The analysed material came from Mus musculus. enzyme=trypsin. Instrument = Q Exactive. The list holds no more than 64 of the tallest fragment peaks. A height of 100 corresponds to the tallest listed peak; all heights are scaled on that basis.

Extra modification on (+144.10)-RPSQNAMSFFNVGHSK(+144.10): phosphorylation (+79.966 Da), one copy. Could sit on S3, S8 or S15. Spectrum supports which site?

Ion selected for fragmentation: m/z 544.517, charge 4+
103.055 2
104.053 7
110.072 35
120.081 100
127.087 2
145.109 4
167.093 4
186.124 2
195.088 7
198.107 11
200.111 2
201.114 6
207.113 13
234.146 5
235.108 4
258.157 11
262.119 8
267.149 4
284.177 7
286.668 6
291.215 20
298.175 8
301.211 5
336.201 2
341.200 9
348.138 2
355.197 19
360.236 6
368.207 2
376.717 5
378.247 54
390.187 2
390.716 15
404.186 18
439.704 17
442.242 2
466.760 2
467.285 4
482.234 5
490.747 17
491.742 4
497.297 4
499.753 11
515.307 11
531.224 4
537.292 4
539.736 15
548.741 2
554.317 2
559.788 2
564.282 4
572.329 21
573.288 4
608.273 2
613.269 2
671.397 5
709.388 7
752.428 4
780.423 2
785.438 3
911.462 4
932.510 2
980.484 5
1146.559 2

The site turns out to be S3: (+144.10)-RPS(+79.97)QNAMSFFNVGHSK(+144.10). Evidence: b5^2 at 404.186 and b6^2 at 439.704. Fits S3. Does not fit S8. Modification at S3 explains y2 at 378.247, b5^2 at 404.186 and y4 at 572.329; modification at S15 does not.

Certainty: 0.99
Ion assignments: 104.05 -> imm. M, 110.07 -> imm. H, 120.08 -> imm. F, 145.11 -> tag ion, 167.09 -> internal GH-CO, 195.09 -> internal GH, 207.11 -> internal SF-CO, 234.15 -> b3-H3PO4^2, 235.11 -> internal SF, 258.16 -> y3^2, 262.12 -> internal FN, 286.67 -> y4^2, 291.22 -> y1, 298.18 -> b4-H3PO4^2, 301.21 -> b1, 336.20 -> y5^2, 355.20 -> b5-H3PO4^2, 360.24 -> y2-H2O, 378.25 -> y2, 390.72 -> b6-H3PO4^2, 404.19 -> b5^2, 439.70 -> b6^2, 466.76 -> y7^2, 467.29 -> b3-H3PO4, 497.30 -> y3-H2O, 499.75 -> b8-H3PO4^2, 515.31 -> y3, 539.74 -> b8-H2O^2, 548.74 -> b8^2, 554.32 -> y4-H2O, 572.33 -> y4, 573.29 -> b9-H3PO4^2, 613.27 -> b9-H2O^2, 671.40 -> y5, 709.39 -> b5-H3PO4, 780.42 -> b6-H3PO4, 785.44 -> y6, 911.46 -> b7-H3PO4, 932.51 -> y7